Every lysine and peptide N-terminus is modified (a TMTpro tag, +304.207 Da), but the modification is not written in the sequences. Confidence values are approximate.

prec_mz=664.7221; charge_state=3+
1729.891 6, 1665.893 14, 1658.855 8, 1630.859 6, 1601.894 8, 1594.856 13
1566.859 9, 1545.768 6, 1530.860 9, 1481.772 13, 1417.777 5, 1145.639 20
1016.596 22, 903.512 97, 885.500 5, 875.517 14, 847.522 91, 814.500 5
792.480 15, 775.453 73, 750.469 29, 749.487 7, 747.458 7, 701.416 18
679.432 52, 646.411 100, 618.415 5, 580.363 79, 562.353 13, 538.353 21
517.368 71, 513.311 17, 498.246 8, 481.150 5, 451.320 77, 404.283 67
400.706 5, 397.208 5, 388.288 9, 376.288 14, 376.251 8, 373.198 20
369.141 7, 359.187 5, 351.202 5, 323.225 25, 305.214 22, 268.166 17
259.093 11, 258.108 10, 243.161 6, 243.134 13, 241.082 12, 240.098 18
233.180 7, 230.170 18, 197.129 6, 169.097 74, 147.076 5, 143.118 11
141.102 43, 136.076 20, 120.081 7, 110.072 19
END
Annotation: 451.320 y1, 580.363 y2, 679.432 y3, 750.469 y4, 847.522 y5, 404.283 b1, 517.368 b2, 646.411 b3, 775.453 b4, 903.512 b5, 1016.596 b6, 1145.639 b7, 562.353 y2-H2O, 885.500 b5-H2O, 376.288 a1, 618.415 a3, 747.458 a4, 875.517 a5, 141.102 PA-CO internal, 169.097 PA internal, 240.098 EQ-H2O internal, 241.082 EE-H2O internal, 243.134 IE internal, 258.108 EQ internal, 259.093 EE internal, 268.166 PAV internal, 397.208 EPAV internal, 305.214 whole tag
Rank 1: VIEEQLEPAVEK 0.99
PTMs: only the fixed ones
Molecular formula: C77[13C]14H152N16[15N]4O28
Share of listed intensity explained: 74%
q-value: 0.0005

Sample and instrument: The sample analysed here came from Homo sapiens. Digestion enzyme: trypsin. Tandem mass spectra were obtained on Q Exactive HF-X. These are deconvoluted peaks, so an ion of higher charge, the precursor included, can appear at its 1+ m/z.